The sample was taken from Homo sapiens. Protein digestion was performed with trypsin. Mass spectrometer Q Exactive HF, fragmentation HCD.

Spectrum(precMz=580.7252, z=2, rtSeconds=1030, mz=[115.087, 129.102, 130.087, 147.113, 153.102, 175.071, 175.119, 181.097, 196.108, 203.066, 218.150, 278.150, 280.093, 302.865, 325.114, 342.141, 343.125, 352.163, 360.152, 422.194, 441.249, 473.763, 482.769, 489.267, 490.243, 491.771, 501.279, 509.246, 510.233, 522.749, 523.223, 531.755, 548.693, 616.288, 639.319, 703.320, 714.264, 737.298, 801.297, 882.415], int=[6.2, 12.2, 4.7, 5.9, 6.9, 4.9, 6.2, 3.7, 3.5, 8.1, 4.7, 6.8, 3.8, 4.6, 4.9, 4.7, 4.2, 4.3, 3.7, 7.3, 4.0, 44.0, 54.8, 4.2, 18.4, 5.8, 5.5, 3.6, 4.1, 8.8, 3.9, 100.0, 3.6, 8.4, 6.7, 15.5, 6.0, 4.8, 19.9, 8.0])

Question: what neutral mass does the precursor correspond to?
The calculation (m/z − 1.00728) × 2 returns 1159.436 Da.

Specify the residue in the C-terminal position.
R, that is, arginine.

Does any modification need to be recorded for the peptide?
Yes, as follows: cyclisation to pyroglutamate on the N-terminus and phosphorylation on S6.

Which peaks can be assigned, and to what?
- 175.12: y1
- 490.24: y3
- 714.26: y5
- 801.30: y6
- 616.29: y5-H3PO4
- 703.32: y6-H3PO4
- 352.16: y6-H3PO4++

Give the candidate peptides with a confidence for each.
(pyro)-QTFSGS(ph)WER
ID confidence: 95%
Other candidates: none in contention

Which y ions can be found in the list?
y1, y3, y5 and y6.

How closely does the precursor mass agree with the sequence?
A theoretical m/z of 580.7241 puts the error at +2.0 ppm.